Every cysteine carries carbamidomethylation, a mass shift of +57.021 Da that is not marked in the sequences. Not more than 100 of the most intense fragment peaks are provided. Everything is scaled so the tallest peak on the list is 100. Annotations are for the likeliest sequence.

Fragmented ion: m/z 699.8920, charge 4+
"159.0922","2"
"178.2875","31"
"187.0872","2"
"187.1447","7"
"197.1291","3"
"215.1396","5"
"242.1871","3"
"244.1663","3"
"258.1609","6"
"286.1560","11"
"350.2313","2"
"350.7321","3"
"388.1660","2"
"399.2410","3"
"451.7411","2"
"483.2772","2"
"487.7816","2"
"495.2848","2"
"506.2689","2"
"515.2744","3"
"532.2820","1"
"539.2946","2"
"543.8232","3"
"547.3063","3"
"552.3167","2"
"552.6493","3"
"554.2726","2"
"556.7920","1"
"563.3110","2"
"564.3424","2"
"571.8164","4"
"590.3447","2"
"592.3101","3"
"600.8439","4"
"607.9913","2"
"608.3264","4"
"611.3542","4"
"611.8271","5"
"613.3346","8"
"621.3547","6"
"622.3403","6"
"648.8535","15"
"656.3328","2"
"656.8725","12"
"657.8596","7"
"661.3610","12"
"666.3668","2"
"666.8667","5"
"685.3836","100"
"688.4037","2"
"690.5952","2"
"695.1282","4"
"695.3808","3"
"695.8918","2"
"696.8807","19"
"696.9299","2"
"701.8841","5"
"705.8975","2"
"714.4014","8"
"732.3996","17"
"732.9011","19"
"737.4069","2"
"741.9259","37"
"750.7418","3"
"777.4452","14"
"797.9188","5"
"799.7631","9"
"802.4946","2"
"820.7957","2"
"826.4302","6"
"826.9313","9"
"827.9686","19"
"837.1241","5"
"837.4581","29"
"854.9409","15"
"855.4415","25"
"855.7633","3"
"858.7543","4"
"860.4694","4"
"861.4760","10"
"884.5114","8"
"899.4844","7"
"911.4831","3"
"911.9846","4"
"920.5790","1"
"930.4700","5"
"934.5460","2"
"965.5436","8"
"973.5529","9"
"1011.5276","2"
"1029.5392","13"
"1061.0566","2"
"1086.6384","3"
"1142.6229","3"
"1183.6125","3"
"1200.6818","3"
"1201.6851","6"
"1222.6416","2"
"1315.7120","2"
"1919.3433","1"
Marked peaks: a2 (187.1447) | b2-H2O (197.1291) | b2 (215.1396) | b9-H2O^2 (506.2689) | b9^2 (515.2744) | y16^3 (552.3167) | y16^3 iso1 (552.6493) | b10^2 (571.8164) | b11-H2O^2 (613.3346) | y11^2 (621.3547) | b11^2 (622.3403) | b12-H2O^2 (648.8535) | y12^2 (656.8725) | b12^2 (657.8596) | y13^2 (685.3836) | b13^2 (714.4014) | y14^2 (741.9259) | y15^2 (777.4452) | b16-H2O^2 (826.9313) | y16^2 (827.9686) | y24^3 (861.4760) | y17^2 (884.5114) | b8 (930.4700) | b9-H2O (1011.5276) | b9 (1029.5392) | b10 (1142.6229)
Best candidate: TLSSQHYLVITALGADRPGIVNTITR, fairly confident, 90%
Molecular formula: C123H206N36O38
Precursor error: +3.4 ppm
Matched intensity: 45%
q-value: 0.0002
Protein: Glycine cleavage system transcriptional repressor (gcvR, P0A9I3)
Position in protein: 2-27
Probable second peptide in the scan: VWIFKGEILGGMAAVEQPEKPAAQPK, charge 4, m/z 699.38; its peaks: y2 (244.1663) | b2 (286.1560) | b3 (399.2410) | y6 (611.3542) | b7 (860.4694) | y9 (965.5436) | b8 (973.5529) | b9 (1086.6384) | b11 (1200.6818) | y11 (1222.6416)

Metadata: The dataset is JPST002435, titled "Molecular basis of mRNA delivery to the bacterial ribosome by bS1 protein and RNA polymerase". Sample organism: Escherichia coli. Sample conditions: fraction: peptide SEC fraction 7. Digest: trypsin. The mass spectrometer used was Orbitrap Fusion Lumos, with HCD as the fragmentation method.